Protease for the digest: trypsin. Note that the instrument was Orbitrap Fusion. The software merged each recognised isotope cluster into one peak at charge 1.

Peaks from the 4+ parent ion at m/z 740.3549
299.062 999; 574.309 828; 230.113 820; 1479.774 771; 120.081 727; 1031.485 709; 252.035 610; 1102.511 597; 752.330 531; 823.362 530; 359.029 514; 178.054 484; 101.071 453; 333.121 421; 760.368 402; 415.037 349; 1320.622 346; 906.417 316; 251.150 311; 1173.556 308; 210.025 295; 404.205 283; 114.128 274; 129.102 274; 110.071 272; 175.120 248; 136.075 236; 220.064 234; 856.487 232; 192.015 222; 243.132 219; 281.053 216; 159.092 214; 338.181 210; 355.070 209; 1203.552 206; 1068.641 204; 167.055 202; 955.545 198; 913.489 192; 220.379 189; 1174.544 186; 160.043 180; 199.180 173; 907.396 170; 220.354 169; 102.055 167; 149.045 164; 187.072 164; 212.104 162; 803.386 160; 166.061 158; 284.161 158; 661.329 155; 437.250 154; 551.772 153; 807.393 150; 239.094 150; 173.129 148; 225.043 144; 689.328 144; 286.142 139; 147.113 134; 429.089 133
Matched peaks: y1 at 175.120, y2 at 338.181, y3 at 437.250, y4 at 574.309, y5 at 689.328, y6 at 760.368, y9 at 1031.485, y10 at 1102.511, y10^2 at 551.772, y11 at 1173.556, y12 at 1320.622, y15^2 at 803.386, b2 at 251.150, b8 at 752.330, b9 at 823.362, b10-H2O at 906.417, b10-NH3 at 907.396, Imm-Q at 101.071, Imm-E at 102.055, Imm-H at 110.071, Imm-F at 120.081, Imm-Y at 136.075
Proposed peptide: IHGGSEGNATQTSIEGVFAAGDVADHVYR
Confidence: very strong, 99%
Calculated mass: 2957.3904 Da; Mass error: +0.0 ppm; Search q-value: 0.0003